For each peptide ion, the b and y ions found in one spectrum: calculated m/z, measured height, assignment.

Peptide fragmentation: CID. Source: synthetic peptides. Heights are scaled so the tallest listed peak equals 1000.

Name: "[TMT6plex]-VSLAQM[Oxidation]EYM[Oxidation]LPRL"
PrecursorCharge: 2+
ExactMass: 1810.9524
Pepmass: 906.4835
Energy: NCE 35
m_z: [329.239, 385.256, 416.271, 498.340, 529.355, 600.392, 728.450, 808.439, 840.936, 875.486, 937.481, 1004.528, 1084.517, 1167.592, 1283.612, 1314.627, 1427.711, 1483.728]
relInt: [20, 20, 20, 10, 30, 30, 30, 60, 20, 1000, 10, 30, 10, 10, 20, 10, 20, 20]
assignment: ["b1", "y3", "b2", "y4", "b3", "b4", "b5", "y6", "b12²⁺", "b6", "y7", "b7", "y8", "b8", "y10", "b9", "b10", "y12"]

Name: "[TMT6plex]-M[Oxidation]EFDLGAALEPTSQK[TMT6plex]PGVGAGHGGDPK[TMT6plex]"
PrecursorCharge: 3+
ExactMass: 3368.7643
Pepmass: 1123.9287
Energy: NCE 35
m_z: [376.276, 473.328, 639.344, 702.398, 768.344, 817.973, 839.457, 881.428, 896.479, 925.518, 938.449, 967.516, 1009.486, 1024.537, 1047.053, 1080.523, 1089.089, 1095.579, 1145.631, 1173.624, 1181.150, 1193.607, 1216.669, 1237.654, 1245.179, 1277.680, 1301.721, 1322.650, 1334.694, 1359.235, 1363.205, 1391.715, 1419.703, 1432.769, 1449.229, 1497.755, 1607.782]
relInt: [13, 520, 40, 27, 93, 27, 27, 40, 27, 13, 27, 27, 27, 293, 133, 80, 147, 27, 40, 40, 40, 27, 27, 53, 53, 93, 160, 133, 67, 27, 27, 13, 13, 27, 1000, 27, 27]
assignment: ["y1", "y2", "y12²⁺", "y5", "b4", "y13²⁺", "y6", "b5", "y7", "y15²⁺", "b6", "y8", "b7", "y9", "b15²⁺", "b8", "y18²⁺", "b16²⁺", "y19²⁺", "b18²⁺", "y20²⁺", "b9", "y21²⁺", "b20²⁺", "y22²⁺", "y12", "y23²⁺", "b10", "b22²⁺", "y24²⁺", "b23²⁺", "b24²⁺", "b11", "y25²⁺", "b25²⁺", "b26²⁺", "b13"]

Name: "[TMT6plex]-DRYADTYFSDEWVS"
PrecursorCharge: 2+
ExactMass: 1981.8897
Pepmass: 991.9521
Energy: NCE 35
m_z: [345.197, 501.298, 557.772, 631.306, 664.362, 674.822, 732.336, 735.399, 796.857, 819.857, 850.426, 869.368, 889.897, 939.431, 951.473, 1032.431, 1114.537, 1133.479, 1248.505, 1261.605, 1348.637, 1463.664, 1592.707, 1638.707, 1778.786]
relInt: [30, 10, 20, 40, 10, 30, 550, 40, 710, 40, 330, 30, 1000, 450, 120, 20, 60, 10, 10, 60, 10, 60, 70, 30, 20]
assignment: ["b1", "b2", "b7²⁺", "b8²⁺", "b3", "b9²⁺", "b10²⁺", "b4", "b11²⁺", "y13²⁺", "b5", "y7", "b12²⁺", "b13²⁺", "b6", "y8", "b7", "y9", "y10", "b8", "b9", "b10", "b11", "y13", "b12"]

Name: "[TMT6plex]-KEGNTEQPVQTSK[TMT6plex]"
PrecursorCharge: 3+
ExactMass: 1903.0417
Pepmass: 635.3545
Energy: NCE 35
m_z: [346.711, 376.276, 380.214, 444.771, 463.308, 487.308, 508.764, 544.329, 557.291, 564.355, 573.322, 606.825, 623.846, 658.372, 670.854, 692.414, 721.378, 759.420, 764.894, 773.899, 791.482, 888.462, 1016.521, 1212.642]
relInt: [50, 200, 20, 1000, 280, 30, 640, 20, 40, 320, 50, 450, 450, 30, 370, 290, 350, 30, 120, 10, 40, 530, 460, 30]
assignment: ["y4²⁺", "y1", "b5²⁺", "y6²⁺", "y2", "b2", "b7²⁺", "b3", "b8²⁺", "y3", "y8²⁺", "b9²⁺", "y9²⁺", "b4", "b10²⁺", "y4", "b11²⁺", "b5", "b12²⁺", "y12²⁺", "y5", "b6", "b7", "b9"]

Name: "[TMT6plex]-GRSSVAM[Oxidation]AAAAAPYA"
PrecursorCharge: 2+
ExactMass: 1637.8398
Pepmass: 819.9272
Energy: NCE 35
m_z: [350.171, 421.208, 503.271, 538.790, 574.308, 609.827, 645.345, 693.872, 775.403, 1005.535, 1147.609, 1218.646, 1289.683]
relInt: [265, 59, 29, 29, 206, 559, 1000, 88, 323, 29, 59, 147, 588]
assignment: ["y3", "y4", "b8²⁺", "b9²⁺", "b10²⁺", "b11²⁺", "b12²⁺", "b13²⁺", "b14²⁺", "b8", "b10", "b11", "b12"]

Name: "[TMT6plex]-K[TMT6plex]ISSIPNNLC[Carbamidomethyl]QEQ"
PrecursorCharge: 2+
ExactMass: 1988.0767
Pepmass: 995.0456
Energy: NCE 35
m_z: [404.178, 564.208, 587.428, 599.882, 656.903, 677.292, 700.512, 713.445, 787.544, 791.335, 793.460, 857.490, 874.576, 905.378, 922.011, 987.660, 1002.431, 1084.713, 1115.515, 1198.756, 1289.579, 1312.799, 1402.663, 1425.883, 1585.914, 1713.972]
relInt: [20, 80, 240, 90, 140, 30, 220, 280, 130, 30, 260, 600, 720, 40, 1000, 40, 160, 30, 40, 110, 20, 110, 30, 260, 80, 20]
assignment: ["y3", "y4", "b1", "b7²⁺", "b8²⁺", "y5", "b2", "b9²⁺", "b3", "y6", "b10²⁺", "b11²⁺", "b4", "y7", "b12²⁺", "b5", "y8", "b6", "y9", "b7", "y11", "b8", "y12", "b9", "b10", "b11"]

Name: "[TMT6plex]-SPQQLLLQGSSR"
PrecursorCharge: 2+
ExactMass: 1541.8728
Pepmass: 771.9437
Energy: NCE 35
m_z: [317.202, 349.183, 406.204, 534.263, 542.314, 613.846, 647.347, 670.372, 760.431, 783.456, 873.515, 896.540, 1001.574, 1009.624, 1129.632, 1137.683, 1194.704, 1226.685, 1281.736, 1368.768]
relInt: [330, 20, 90, 120, 80, 70, 210, 220, 150, 200, 160, 320, 170, 230, 40, 140, 30, 1000, 30, 50]
assignment: ["b1", "y3", "y4", "y5", "b3", "y11²⁺", "y6", "b4", "y7", "b5", "y8", "b6", "y9", "b7", "y10", "b8", "b9", "y11", "b10", "b11"]

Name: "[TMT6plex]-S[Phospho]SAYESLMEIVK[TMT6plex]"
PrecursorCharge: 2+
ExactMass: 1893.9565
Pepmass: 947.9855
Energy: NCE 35
m_z: [376.276, 397.169, 475.344, 484.201, 524.817, 555.238, 588.428, 670.870, 706.389, 717.471, 718.301, 749.905, 847.344, 848.511, 934.376, 961.595, 1047.460, 1048.627, 1177.670, 1178.500, 1307.543, 1340.733, 1411.770, 1420.627, 1498.802, 1519.695]
relInt: [370, 60, 220, 20, 10, 60, 210, 20, 20, 170, 140, 170, 1000, 800, 40, 110, 40, 340, 200, 130, 110, 140, 70, 110, 130, 120]
assignment: ["y1", "b1", "y2", "b2", "y7²⁺", "b3", "y3", "y9²⁺", "y10²⁺", "y4", "b4", "y11²⁺", "b5", "y5", "b6", "y6", "b7", "y7", "y8", "b8", "b9", "y9", "y10", "b10", "y11", "b11"]

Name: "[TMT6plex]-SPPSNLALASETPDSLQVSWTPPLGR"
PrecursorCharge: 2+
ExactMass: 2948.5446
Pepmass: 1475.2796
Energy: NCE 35
m_z: [442.277, 539.330, 598.340, 640.378, 712.383, 728.383, 825.467, 826.457, 827.433, 891.955, 896.504, 913.489, 970.989, 1009.588, 1012.557, 1027.531, 1063.050, 1080.625, 1119.592, 1140.616, 1167.657, 1176.613, 1220.129, 1253.700, 1268.656, 1296.700, 1317.182, 1340.732, 1397.747, 1455.759, 1494.800, 1552.812, 1609.827, 1653.859, 1696.859, 1782.902, 1809.943, 1869.934, 1938.002, 1940.971]
relInt: [28, 431, 56, 167, 194, 14, 250, 278, 153, 28, 486, 375, 14, 361, 181, 42, 56, 431, 14, 167, 181, 56, 69, 111, 83, 319, 861, 1000, 319, 56, 42, 444, 375, 264, 56, 125, 56, 222, 42, 208]
assignment: ["y4", "y5", "b4", "y6", "b5", "y13²⁺", "b6", "y7", "y15²⁺", "y16²⁺", "b7", "y8", "y18²⁺", "b8", "y9", "y19²⁺", "y20²⁺", "b9", "y21²⁺", "y10", "b10", "y22²⁺", "y23²⁺", "y11", "y24²⁺", "b11", "y25²⁺", "y12", "b12", "y13", "b13", "y14", "b14", "y15", "b15", "y16", "b16", "y17", "b17", "y18"]

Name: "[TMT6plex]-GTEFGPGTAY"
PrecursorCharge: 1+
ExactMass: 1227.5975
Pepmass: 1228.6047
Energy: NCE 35
m_z: [388.239, 508.240, 517.282, 565.262, 664.350, 712.330, 721.372, 818.425, 875.446, 976.494, 1047.531]
relInt: [70, 40, 570, 30, 640, 30, 780, 50, 250, 760, 1000]
assignment: ["b2", "y5", "b3", "y6", "b4", "y7", "b5", "b6", "b7", "b8", "b9"]

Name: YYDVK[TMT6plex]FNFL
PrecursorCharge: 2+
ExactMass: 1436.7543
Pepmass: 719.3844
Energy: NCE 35
m_z: [279.170, 327.134, 393.213, 442.161, 449.273, 449.747, 498.808, 523.281, 540.282, 541.229, 556.321, 580.303, 637.853, 653.837, 897.540, 898.487, 996.608, 1045.556, 1111.635, 1159.599]
relInt: [60, 50, 30, 80, 30, 30, 20, 50, 100, 60, 50, 150, 50, 1000, 80, 150, 30, 60, 60, 50]
assignment: ["y2", "b2", "y3", "b3", "y5²⁺", "b5²⁺", "y6²⁺", "b6²⁺", "y4", "b4", "y7²⁺", "b7²⁺", "y8²⁺", "b8²⁺", "y5", "b5", "y6", "b6", "y7", "b7"]

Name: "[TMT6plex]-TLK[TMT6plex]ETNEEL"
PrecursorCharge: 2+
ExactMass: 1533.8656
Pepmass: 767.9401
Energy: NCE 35
m_z: [331.218, 444.302, 465.805, 516.329, 573.350, 637.871, 702.393, 734.320, 801.560, 930.602, 1031.650, 1091.578, 1145.693, 1204.662, 1274.736]
relInt: [40, 40, 150, 100, 300, 600, 1000, 20, 40, 50, 30, 80, 20, 70, 10]
assignment: ["b1", "b2", "b4²⁺", "b5²⁺", "b6²⁺", "b7²⁺", "b8²⁺", "y6", "b3", "b4", "b5", "y7", "b6", "y8", "b7"]

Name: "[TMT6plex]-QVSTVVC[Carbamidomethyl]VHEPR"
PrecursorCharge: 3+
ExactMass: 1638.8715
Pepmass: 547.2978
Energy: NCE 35
m_z: [175.119, 269.640, 272.172, 319.174, 358.229, 399.190, 401.214, 448.724, 457.297, 538.273, 592.298, 620.339, 637.342, 641.832, 645.377, 684.861, 733.387, 744.445, 797.372, 843.514, 896.441, 995.509, 1003.544, 1102.613]
relInt: [50, 100, 750, 50, 50, 170, 180, 10, 160, 440, 10, 240, 230, 20, 230, 1000, 20, 380, 380, 190, 140, 10, 80, 80]
assignment: ["y1", "y4²⁺", "y2", "y5²⁺", "b1", "y6²⁺", "y3", "y7²⁺", "b2", "y4", "y10²⁺", "b9²⁺", "y5", "y11²⁺", "b4", "b10²⁺", "b11²⁺", "b5", "y6", "b6", "y7", "y8", "b7", "b8"]